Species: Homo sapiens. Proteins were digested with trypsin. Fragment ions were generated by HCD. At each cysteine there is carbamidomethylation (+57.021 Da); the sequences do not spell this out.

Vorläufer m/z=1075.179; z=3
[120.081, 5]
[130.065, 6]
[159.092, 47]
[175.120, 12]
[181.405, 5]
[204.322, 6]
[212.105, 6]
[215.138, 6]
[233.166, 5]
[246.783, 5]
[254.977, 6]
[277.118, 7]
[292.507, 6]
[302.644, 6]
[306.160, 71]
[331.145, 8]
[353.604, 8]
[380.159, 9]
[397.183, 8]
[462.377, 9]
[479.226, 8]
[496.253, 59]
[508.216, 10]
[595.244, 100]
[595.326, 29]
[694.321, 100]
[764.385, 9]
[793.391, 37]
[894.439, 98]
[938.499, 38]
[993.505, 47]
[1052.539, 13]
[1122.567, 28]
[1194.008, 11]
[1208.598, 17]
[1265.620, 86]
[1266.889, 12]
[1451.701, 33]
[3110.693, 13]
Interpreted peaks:
175.120  y1
306.160  y2
508.216  y4
694.321  y6
793.391  y7
894.439  y8
993.505  y9
1208.598  y11
1265.620  y12
1451.701  y13
212.105  b2
397.183  b4
496.253  b5
595.326  b6
938.499  b9
1052.539  b10
380.159  b4-17
479.226  b5-17
215.138  internal TL
277.118  internal FE
120.081  F immonium
159.092  W immonium
Proposed sequence: NPNAVVTLENWQFEEWGSQVTVVSSDMR picked at isotope +1 (85%) / NPNAVVTLENWQ[Deamidated]FEEWGSQVTVVSSDMR (5%)
Calculated mass: 3221.5088 Da
Neutral mass: 3222.515 Da (M+1 peak)